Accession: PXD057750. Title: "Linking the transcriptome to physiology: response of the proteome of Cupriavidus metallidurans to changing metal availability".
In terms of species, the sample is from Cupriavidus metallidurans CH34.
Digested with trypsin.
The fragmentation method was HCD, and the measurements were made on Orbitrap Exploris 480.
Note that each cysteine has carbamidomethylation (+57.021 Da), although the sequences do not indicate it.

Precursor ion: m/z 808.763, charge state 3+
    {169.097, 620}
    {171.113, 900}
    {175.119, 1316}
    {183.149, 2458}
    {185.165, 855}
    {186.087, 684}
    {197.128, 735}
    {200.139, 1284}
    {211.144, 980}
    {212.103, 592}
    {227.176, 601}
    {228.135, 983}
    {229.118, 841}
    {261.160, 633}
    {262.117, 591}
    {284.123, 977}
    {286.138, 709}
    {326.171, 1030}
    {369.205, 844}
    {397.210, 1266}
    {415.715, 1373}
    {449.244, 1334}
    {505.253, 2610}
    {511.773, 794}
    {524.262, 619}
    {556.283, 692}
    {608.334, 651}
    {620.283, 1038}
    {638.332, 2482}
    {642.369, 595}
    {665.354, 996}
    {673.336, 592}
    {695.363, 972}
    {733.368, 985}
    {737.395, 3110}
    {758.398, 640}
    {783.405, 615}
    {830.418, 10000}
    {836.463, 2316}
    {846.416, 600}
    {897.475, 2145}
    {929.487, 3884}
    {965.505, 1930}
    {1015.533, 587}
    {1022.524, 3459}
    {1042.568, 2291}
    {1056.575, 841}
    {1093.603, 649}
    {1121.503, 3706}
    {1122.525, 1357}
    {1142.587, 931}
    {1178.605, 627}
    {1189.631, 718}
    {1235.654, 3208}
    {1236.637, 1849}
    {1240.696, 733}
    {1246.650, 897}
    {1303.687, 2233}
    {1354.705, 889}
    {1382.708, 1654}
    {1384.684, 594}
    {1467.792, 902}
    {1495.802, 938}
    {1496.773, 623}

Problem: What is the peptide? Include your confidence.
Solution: (pyro)-QRAEAVVVEGVGGFIVPLDMGAAR
P(correct): 99%

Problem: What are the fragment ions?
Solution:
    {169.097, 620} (n/a)
    {171.113, 900} (internal AV)
    {175.119, 1316} (y1)
    {183.149, 2458} (internal PL-CO)
    {185.165, 855} (n/a)
    {186.087, 684} (n/a)
    {197.128, 735} (internal VP)
    {200.139, 1284} (n/a)
    {211.144, 980} (internal PL)
    {212.103, 592} (n/a)
    {227.176, 601} (n/a)
    {228.135, 983} (n/a)
    {229.118, 841} (internal VE)
    {261.160, 633} (internal FI)
    {262.117, 591} (internal GGF)
    {284.123, 977} (n/a)
    {286.138, 709} (internal VEG)
    {326.171, 1030} (internal PLD)
    {369.205, 844} (b7 2+)
    {397.210, 1266} (n/a)
    {415.715, 1373} (y8 2+)
    {449.244, 1334} (n/a)
    {505.253, 2610} (y5)
    {511.773, 794} (b10 2+)
    {524.262, 619} (n/a)
    {556.283, 692} (n/a)
    {608.334, 651} (n/a)
    {620.283, 1038} (y6)
    {638.332, 2482} (b6)
    {642.369, 595} (n/a)
    {665.354, 996} (n/a)
    {673.336, 592} (n/a)
    {695.363, 972} (n/a)
    {733.368, 985} (y7)
    {737.395, 3110} (b7)
    {758.398, 640} (n/a)
    {783.405, 615} (n/a)
    {830.418, 10000} (y8)
    {836.463, 2316} (b8)
    {846.416, 600} (n/a)
    {897.475, 2145} (n/a)
    {929.487, 3884} (y9)
    {965.505, 1930} (b9)
    {1015.533, 587} (n/a)
    {1022.524, 3459} (b10)
    {1042.568, 2291} (y10)
    {1056.575, 841} (n/a)
    {1093.603, 649} (n/a)
    {1121.503, 3706} (n/a)
    {1122.525, 1357} (n/a)
    {1142.587, 931} (n/a)
    {1178.605, 627} (b12)
    {1189.631, 718} (y11)
    {1235.654, 3208} (b13)
    {1236.637, 1849} (n/a)
    {1240.696, 733} (n/a)
    {1246.650, 897} (y12)
    {1303.687, 2233} (y13)
    {1354.705, 889} (a14)
    {1382.708, 1654} (b14)
    {1384.684, 594} (n/a)
    {1467.792, 902} (a15)
    {1495.802, 938} (b15)
    {1496.773, 623} (n/a)

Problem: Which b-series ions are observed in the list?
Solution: b6, b7, b8, b9, b10, b12, b13, b14 and b15.

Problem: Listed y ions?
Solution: y1, y5, y6, y7, y8, y9, y10, y11, y12 and y13.